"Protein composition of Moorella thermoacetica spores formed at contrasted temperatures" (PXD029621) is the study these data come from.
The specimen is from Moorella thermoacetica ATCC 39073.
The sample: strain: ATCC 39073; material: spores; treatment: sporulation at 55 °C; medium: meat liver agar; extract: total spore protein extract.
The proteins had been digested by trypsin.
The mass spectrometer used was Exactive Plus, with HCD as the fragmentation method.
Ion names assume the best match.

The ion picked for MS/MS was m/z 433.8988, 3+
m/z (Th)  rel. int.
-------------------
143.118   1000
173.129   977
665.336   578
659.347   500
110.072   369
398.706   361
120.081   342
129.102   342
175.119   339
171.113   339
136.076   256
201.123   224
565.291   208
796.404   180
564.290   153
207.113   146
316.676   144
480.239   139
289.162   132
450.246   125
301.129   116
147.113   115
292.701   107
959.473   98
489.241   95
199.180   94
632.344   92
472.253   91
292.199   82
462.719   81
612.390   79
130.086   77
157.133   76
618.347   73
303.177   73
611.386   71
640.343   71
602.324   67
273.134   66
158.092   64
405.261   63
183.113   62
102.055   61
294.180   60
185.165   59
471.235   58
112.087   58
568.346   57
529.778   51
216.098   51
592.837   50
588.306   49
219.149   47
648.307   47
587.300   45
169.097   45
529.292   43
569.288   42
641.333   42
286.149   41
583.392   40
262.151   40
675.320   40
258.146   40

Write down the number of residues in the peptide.
Length: 12 residues.

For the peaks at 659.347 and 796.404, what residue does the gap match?
Taking the difference yields 137.057, in agreement with histidine (H), residue mass 137.059.

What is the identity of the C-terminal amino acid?
R, arginine.

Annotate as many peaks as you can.
- y1, 175.12
- y2, 289.16
- y4, 489.24
- y5, 602.32
- y6, 659.35
- y7, 796.40
- y7^2+, 398.71
- y8, 959.47
- y8^2+, 480.24
- y9^2+, 529.78
- y10^2+, 565.29
- b2, 171.11
- y1-NH3, 158.09
- y4-H2O, 471.24
- a2, 143.12
- int. YH-CO, 273.13
- int. YH, 301.13
- immonium E, 102.06
- immonium H, 110.07
- immonium R-NH3, 112.09
- immonium Y, 136.08

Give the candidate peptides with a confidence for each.
AVAVYHGLAENR
Estimated confidence: secure, 99%
Other possibilities: none in contention

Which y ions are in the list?
y1, y2, y4, y5, y6, y7, y8, y9 and y10.

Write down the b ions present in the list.
b2.

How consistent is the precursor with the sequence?
The computed m/z is 433.8983; the error is therefore +1.1 ppm.